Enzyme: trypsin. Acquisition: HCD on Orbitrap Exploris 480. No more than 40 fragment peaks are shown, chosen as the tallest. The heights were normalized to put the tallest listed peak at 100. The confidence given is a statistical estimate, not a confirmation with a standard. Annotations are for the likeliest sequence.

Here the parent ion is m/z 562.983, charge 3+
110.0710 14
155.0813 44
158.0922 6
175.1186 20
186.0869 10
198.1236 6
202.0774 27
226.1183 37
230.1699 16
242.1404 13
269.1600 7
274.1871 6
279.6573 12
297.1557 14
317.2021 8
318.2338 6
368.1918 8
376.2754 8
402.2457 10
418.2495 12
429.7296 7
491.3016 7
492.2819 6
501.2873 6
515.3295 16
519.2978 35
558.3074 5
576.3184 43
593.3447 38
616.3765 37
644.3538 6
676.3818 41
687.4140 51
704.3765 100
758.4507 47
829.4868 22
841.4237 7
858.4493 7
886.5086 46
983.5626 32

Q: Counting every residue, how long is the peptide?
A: A total of 15 residues.

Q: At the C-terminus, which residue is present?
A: Arginine (R)

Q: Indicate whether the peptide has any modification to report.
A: Yep: a TMT 6/10/11-plex tag on the N-terminus.

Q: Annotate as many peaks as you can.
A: {"y1": 175.12, "y2": 274.19, "y3": 402.25, "y4": 515.33, "y5": 616.38, "y6": 687.41, "y7": 758.45, "y8": 829.49, "y9": 886.51, "y10": 983.56, "y10²⁺": 492.28, "b1": 317.20, "b2": 418.25, "b3": 519.30, "b4": 576.32, "b5": 704.38, "b7": 858.45, "y1-NH3": 158.09, "b3-H2O": 501.29, "b4-H2O": 558.31, "b7-NH3": 841.42, "a3": 491.30, "a5": 676.38, "internal PG": 155.08, "internal GQ": 186.09, "internal QP-CO": 198.12, "internal QP": 226.12, "internal PGAA": 297.16, "internal PGAAA": 368.19, "tag ion": 230.17}

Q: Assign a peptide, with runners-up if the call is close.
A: [TMT6plex]-STTGQPGAAATIQVR
Assignment confidence: confident

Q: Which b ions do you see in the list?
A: b1, b2, b3, b4, b5 and b7.